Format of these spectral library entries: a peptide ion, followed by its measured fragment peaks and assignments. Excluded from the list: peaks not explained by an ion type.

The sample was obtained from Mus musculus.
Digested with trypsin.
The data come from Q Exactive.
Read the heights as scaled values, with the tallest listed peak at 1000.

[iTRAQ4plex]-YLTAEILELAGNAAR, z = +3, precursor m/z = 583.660
102.055 (58) [immonium E],
136.076 (159) [immonium Y],
145.109 (69) [tag ion],
158.092 (36) [y1-NH3],
175.119 (229) [y1],
197.128 (29) [internal LT-H2O],
215.139 (87) [internal LT],
229.129 (29) [y2-NH3],
243.109 (79) [internal AGN],
243.134 (132) [internal EI],
246.156 (29) [y2],
308.173 (57) [b1],
317.192 (32) [y3],
421.257 (103) [b2],
431.234 (56) [y4],
471.231 (44) [y5-NH3],
488.257 (543) [y5],
504.294 (105) [b3-H2O],
522.304 (102) [b3],
559.294 (551) [y6],
575.329 (79) [b4-H2O],
593.341 (175) [b4],
672.379 (384) [y7],
694.393 (61) [a5],
722.384 (1000) [b5],
783.414 (58) [y8-H2O],
801.422 (301) [y8],
807.473 (34) [a6],
817.455 (29) [b6-H2O],
835.469 (437) [b6],
914.505 (80) [y9],
948.552 (77) [b7],
1077.599 (62) [b8]
P(correct): 99%